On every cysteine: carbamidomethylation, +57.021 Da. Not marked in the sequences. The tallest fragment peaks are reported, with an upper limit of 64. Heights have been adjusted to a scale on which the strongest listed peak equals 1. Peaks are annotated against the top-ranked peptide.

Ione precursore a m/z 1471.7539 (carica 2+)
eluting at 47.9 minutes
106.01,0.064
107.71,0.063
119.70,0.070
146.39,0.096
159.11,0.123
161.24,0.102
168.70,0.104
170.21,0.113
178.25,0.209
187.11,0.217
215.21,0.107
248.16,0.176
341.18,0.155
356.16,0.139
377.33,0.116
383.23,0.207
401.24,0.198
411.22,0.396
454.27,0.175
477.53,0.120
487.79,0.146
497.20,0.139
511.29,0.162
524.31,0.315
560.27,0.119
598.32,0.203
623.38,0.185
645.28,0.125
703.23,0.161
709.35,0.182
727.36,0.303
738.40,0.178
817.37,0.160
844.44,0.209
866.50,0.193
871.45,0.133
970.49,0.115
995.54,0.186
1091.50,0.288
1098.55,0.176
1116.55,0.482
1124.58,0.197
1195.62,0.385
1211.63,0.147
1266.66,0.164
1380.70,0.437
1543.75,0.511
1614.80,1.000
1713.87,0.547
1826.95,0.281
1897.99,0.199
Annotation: 159.11 is a2; 187.11 is b2; 248.16 is y2; 383.23 is b4-H2O; 401.24 is b4; 411.22 is y3; 454.27 is b5-H2O; 511.29 is b6-H2O; 524.31 is y4; 598.32 is b7-H2O; 623.38 is y5; 727.36 is b8-H2O; 738.40 is y6; 844.44 is b9; 866.50 is y7; 995.54 is y8; 1098.55 is b12-H2O; 1116.55 is b12; 1124.58 is y9; 1195.62 is y10; 1211.63 is b13-H2O; 1266.66 is y11; 1380.70 is y12; 1543.75 is y13; 1614.80 is y14; 1713.87 is y15; 1826.95 is y16; 1897.99 is y17
Sequences that fit:
- SVLTAGSEVSNALVAYNAAEEKDVLYTK: 99%
PTMs: none
Chemical formula: C129H208N32O46
Theoretical neutral mass: 2941.4920 Da
Mass error: +0.4 ppm
Explained intensity: 72%
Bonds covered: 19 of 27
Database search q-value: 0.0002
Measured neutral mass: 2941.493 Da

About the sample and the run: The sample was prepared from Prevotella intermedia ATCC 25611 = DSM 20706. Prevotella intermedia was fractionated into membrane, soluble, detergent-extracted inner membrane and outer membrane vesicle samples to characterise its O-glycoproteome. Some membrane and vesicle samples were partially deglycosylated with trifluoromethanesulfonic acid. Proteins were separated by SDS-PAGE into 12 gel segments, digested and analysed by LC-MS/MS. The sample: strain: ATCC 25611. Digestion: trypsin. Instrument | Orbitrap Fusion Lumos.